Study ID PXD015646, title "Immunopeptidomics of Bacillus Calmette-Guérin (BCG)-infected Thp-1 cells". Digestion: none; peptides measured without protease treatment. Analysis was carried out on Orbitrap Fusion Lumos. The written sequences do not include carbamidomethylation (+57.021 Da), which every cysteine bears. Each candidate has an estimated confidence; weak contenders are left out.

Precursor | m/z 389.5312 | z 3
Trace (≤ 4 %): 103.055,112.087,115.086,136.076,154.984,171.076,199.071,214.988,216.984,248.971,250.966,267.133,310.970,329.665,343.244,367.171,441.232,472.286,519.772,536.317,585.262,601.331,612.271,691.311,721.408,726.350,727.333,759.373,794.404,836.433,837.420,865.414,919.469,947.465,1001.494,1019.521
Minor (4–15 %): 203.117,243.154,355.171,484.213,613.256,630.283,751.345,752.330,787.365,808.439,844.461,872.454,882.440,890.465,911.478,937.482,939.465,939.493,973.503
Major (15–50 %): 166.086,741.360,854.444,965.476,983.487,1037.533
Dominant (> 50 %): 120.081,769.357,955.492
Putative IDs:
  ESREERLTF [99%]
Modified residues: none
Chemical formula: C49H79N15O18
Calculated mass: 1165.5728 Da
Precursor error: -0.8 ppm
Explained intensity: 49%
From protein: Tudor and KH domain-containing protein (TDRKH, Q9Y2W6)
Protein positions: 39-47
Measured neutral mass: 1165.572 Da
Residues the ladder does not order: S2-R3
Interpreted peaks:
- 112.087: imm R-NH3
- 120.081: imm F
- 166.086: y1
- 199.071: b2-H2O
- 267.133: y2
- 355.171: b3-H2O
- 484.213: b4-H2O
- 536.317: y4
- 613.256: b5-H2O
- 759.373: a6
- 769.357: b6-H2O
- 787.365: b6
- 794.404: y6
- 882.440: b7-H2O
- 973.503: a8
- 983.487: b8-H2O
- 1001.494: b8
- 1019.521: y8-H2O
- 1037.533: y8